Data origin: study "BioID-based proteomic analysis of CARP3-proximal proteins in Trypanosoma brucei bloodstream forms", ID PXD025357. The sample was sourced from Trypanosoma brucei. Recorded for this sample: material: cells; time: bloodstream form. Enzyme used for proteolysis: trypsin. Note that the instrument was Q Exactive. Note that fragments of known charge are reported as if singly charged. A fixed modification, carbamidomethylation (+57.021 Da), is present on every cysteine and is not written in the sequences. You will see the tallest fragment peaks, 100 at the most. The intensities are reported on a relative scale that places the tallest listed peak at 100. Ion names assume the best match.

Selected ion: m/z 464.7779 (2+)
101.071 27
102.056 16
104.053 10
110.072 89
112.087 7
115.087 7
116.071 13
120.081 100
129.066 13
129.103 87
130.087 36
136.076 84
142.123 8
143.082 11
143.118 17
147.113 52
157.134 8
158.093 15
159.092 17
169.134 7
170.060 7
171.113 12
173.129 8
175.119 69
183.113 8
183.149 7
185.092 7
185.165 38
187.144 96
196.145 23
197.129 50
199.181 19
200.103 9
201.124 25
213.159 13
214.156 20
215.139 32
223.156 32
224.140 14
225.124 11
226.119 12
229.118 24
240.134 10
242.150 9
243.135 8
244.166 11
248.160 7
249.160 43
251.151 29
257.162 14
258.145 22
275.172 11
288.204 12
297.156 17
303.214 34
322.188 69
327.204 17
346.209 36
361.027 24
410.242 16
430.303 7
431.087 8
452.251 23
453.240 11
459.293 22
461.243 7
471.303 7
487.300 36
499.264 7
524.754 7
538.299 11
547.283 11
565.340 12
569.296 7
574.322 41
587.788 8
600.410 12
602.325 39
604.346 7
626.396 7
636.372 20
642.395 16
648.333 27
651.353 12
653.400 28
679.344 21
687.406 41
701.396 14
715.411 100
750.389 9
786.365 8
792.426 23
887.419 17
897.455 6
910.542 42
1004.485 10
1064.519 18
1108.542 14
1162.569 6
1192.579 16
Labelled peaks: 147.11: y1 +K; 275.17: y2 +Q; 346.21: y3 +A; 459.29: y4 +I; 574.32: y5 +D; 687.41: y6 +L; 242.15: b2 +QL; 129.10: y1-H2O; 130.09: y1-NH3; 257.16: y2-H2O; 258.15: y2-NH3; 224.14: b2-H2O; 225.12: b2-NH3; 452.25: b4-H2O; 453.24: b4-NH3; 565.34: b5-H2O; 636.37: b6-H2O; 101.07: a1; 214.16: a2
Leading candidate: QLLDIAQK
Reliability: confident, 99%
Modifications: none
Formula: C41H73N11O13
Calculated monoisotopic mass: 927.5389 Da
Intensity explained: 22%
Backbone bonds with an ion: 6 of 7
Residues whose order the peaks leave open: Q1-L2